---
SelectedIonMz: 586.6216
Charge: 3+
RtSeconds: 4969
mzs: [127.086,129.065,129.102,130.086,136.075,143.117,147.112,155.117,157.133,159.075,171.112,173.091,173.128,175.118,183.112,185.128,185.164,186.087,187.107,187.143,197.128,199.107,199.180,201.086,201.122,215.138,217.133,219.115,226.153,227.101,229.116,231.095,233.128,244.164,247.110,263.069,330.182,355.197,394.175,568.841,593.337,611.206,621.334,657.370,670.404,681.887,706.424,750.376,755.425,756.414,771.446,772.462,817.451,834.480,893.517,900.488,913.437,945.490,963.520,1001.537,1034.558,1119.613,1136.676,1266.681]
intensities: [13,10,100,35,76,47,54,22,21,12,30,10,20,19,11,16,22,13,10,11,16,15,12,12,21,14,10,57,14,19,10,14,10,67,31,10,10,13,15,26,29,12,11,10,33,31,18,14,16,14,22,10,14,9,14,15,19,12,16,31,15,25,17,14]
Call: M(ox)DYGQIAEQLGNFKK
Probability: 0.99
Mass error: -1.4 ppm
Cleavages seen: 8 of 14
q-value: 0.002
Neutral mass: 1756.843 Da
Peak labels:
* 129.10 = y1-H2O
* 136.08 = Imm-Y
* 147.11 = y1
* 130.09 = y1-NH3
* 593.34 = y5
* 706.42 = y6
* 963.52 = y8
* 1034.56 = y9
* 817.45 = y7-NH3
* 611.21 = b5
* 263.07 = b2
* 834.48 = y7

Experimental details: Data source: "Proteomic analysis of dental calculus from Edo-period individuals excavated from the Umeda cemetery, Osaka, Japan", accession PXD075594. Conditions of this sample: organism: Homo sapiens; material: dental calculus (archaeological). Digestion: trypsin. The measurements used Q Exactive Plus as the mass spectrometer and HCD for fragmentation.